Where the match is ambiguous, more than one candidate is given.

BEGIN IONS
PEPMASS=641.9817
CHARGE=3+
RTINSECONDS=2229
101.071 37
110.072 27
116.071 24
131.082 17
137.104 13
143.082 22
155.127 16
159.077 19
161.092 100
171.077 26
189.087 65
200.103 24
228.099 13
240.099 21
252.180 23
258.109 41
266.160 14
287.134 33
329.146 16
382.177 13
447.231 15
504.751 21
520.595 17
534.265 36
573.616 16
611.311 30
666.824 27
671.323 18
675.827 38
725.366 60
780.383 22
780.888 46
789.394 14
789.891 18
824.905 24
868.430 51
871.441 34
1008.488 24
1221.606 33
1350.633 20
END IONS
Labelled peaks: y1+ 155.127, y3+ 447.231, y4+ 534.265, y5+ 671.323, y7+ 871.441, y8+ 1008.488, y8++ 504.751, y11+ 1221.606, y11++ 611.311, y12+ 1350.633, y12++ 675.827, y13++ 725.366, y14++ 789.394, y15++ 824.905, y16++ 868.430, b2+ 189.087, y2-H2O+ 266.160, y12-H2O++ 666.824, y14-H2O++ 780.383, y14-NH3++ 780.888, b2-H2O+ 171.077, b3-H2O+ 258.109, b4-H2O+ 329.146, a2+ 161.092, internal SA-CO 131.082, internal SA 159.077, internal AQ 200.103, internal SAQ 287.134, immonium Q 101.071, immonium H 110.072, y14++ isotope 789.891
Best hit: TSSAQVEGGVHSLHSYEK(+8.01)
ID confidence: 0.99
Close rivals: none found
Mods: a heavy SILAC label on K18
Calculated mass: 1922.9214 Da
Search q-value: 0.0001
From protein: Inosine-5'-monophosphate dehydrogenase 2 (IMPDH2, P12268)
Location: 494-511
Measured neutral mass: 1922.923 Da
Order not fixed by the main ion series: T1-S2, G8-V10, S12-L13, Y16-E17

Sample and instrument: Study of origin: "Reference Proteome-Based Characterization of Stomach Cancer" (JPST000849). The specimen is from Homo sapiens. Recorded for this sample: strain: SNU-1; material: cells; health: stomach cancer; fraction: fraction 7. Peptides were generated by digestion with trypsin. The instrument in this experiment was Q Exactive; ions were fragmented by HCD.